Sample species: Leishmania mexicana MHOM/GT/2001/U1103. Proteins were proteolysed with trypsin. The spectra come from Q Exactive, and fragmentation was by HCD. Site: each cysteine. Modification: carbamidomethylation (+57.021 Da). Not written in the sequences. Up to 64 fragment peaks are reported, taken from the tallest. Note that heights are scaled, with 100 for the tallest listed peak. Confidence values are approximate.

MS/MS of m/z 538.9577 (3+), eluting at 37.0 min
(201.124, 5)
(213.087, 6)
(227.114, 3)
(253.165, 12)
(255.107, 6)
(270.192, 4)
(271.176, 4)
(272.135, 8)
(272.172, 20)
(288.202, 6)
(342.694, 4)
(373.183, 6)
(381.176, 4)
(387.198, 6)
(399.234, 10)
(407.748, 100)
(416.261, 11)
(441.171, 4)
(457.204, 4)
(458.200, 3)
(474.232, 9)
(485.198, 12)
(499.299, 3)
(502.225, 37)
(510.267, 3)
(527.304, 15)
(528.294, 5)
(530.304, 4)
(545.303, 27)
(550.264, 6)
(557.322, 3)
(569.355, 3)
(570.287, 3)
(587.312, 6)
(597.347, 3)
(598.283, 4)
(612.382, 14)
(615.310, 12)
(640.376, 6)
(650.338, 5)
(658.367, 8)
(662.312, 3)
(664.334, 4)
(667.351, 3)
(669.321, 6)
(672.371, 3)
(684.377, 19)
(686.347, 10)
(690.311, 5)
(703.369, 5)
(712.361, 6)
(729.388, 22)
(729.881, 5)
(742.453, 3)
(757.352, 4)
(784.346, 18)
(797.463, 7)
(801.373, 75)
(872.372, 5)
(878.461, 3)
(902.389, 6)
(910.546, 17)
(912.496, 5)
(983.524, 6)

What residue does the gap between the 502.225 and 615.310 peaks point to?
The spacing of 113.085 matches leucine or isoleucine (L/I), whose residue mass is 113.084.

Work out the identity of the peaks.
y(6)++	407.75
b(7)	801.37
b(4)	502.23
y(4)	545.30
y(5)-NH3	684.38
b(7)-NH3	784.35
b(5)	615.31
b(4)-NH3	485.20
y(3)	416.26
b(6)	686.35
y(3)-NH3	399.23
a(4)	474.23
b(2)	272.14
y(6)-NH3	797.46
y(8)-NH3	983.52
b(2)-NH3	255.11
b(3)	373.18
a(5)	587.31
b(12)-NH3++	712.36
b(6)-NH3	669.32
y(2)	288.20
y(7)-NH3	912.50
y(12)++	729.88
b(11)++	664.33
y(2)-H2O	270.19
b(5)-NH3	598.28
y(5)-NH3++	342.69
y(2)-NH3	271.18
y(9)++	557.32
y(11)++	672.37

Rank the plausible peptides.
RDTEIADLREQLR 99%